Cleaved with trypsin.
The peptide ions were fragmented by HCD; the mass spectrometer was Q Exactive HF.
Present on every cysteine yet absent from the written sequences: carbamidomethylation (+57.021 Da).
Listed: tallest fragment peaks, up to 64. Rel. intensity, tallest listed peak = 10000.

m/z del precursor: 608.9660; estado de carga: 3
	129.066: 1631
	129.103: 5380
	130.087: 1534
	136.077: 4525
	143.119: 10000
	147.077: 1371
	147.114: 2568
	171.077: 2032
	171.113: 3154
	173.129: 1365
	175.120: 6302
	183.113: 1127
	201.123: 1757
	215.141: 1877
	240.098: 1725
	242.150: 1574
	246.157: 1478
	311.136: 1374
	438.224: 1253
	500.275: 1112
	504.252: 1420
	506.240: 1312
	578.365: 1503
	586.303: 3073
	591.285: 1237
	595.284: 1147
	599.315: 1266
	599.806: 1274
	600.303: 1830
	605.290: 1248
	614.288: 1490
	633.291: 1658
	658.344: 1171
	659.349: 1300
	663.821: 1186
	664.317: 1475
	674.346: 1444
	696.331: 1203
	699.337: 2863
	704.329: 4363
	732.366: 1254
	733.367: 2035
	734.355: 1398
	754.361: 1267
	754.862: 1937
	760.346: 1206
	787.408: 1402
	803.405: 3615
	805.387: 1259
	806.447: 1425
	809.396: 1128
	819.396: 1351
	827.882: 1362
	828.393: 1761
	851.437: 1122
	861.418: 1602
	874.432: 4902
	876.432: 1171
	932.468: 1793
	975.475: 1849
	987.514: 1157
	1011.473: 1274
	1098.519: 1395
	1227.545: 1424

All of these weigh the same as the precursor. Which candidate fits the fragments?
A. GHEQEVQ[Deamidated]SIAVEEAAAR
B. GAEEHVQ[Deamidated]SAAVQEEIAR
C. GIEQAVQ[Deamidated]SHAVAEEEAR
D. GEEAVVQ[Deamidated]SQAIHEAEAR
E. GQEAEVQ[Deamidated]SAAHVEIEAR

GIEQAVQ[Deamidated]SHAVAEEEAR, option C.

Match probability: 99%
Peak assignments: 175.120 = y1; 246.157 = y2; 633.291 = y5; 704.329 = y6; 803.405 = y7; 874.432 = y8; 1011.473 = y9; 506.240 = y9^2; 1098.519 = y10; 1227.545 = y11; 614.288 = y11^2; 663.821 = y12^2; 699.337 = y13^2; 827.882 = y15^2; 171.113 = b2; 605.290 = y11-H2O^2; 754.361 = y14-H2O^2; 754.862 = y14-NH3^2; 143.119 = a2; 242.150 = internal AVA; 664.317 = y12^2 M+1